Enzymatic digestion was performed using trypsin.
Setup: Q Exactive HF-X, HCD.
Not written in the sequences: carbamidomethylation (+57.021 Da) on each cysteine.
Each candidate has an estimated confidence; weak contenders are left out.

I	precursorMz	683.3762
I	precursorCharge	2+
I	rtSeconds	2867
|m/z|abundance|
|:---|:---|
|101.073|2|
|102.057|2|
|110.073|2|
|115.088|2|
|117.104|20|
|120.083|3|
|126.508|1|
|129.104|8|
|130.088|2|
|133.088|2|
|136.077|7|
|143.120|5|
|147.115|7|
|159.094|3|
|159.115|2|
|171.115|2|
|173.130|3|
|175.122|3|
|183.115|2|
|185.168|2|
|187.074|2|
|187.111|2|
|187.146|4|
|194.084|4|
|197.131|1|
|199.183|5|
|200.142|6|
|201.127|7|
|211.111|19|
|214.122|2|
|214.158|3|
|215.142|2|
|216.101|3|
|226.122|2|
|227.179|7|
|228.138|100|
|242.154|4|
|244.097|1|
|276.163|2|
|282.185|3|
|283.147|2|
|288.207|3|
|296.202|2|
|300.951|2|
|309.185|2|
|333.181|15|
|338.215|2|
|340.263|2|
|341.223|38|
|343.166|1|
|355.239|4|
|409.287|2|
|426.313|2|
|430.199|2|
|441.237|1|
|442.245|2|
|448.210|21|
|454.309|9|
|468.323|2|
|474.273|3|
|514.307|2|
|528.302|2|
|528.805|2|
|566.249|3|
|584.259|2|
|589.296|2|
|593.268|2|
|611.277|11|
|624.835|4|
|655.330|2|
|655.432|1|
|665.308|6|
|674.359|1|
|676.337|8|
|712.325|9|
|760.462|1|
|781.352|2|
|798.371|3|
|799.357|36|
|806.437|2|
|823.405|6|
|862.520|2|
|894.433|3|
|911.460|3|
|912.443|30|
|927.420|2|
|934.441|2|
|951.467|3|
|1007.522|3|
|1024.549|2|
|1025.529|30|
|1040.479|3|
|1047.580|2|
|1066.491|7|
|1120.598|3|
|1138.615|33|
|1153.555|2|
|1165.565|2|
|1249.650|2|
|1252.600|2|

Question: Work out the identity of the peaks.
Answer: 228.138: b2, 341.223: b3, 799.357: y7, 1138.615: y10, 912.443: y8, 1025.529: y9, 448.210: y4, 211.111: b2-NH3, 333.181: y3, 611.277: y5, 712.325: y6, 454.309: b4, 129.104: y1-H2O, 136.077: Y immonium, 227.179: internal IL, 201.127: internal LS, 147.115: y1, 200.142: a2, 199.183: internal IL-CO, 624.835: y11-H2O²⁺, 242.154: internal QI, 355.239: internal QIL, 214.158: internal QI-CO, 173.130: internal LS-CO, 1120.598: y10-H2O, 894.433: y8-H2O, 1007.522: y9-H2O, 340.263: internal ILL, 426.313: a4, 781.352: y7-H2O, 276.163: y2, 101.073: Q immonium, 1249.650: y11-NH3, 430.199: y4-H2O, 130.088: y1-NH3, 187.074: internal GE, 468.323: internal QILL, 183.115: internal LS-H2O, 102.057: E immonium, 593.268: y5-H2O

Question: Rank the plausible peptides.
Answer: VQILLSTYN[Deamidated]GEK (99%)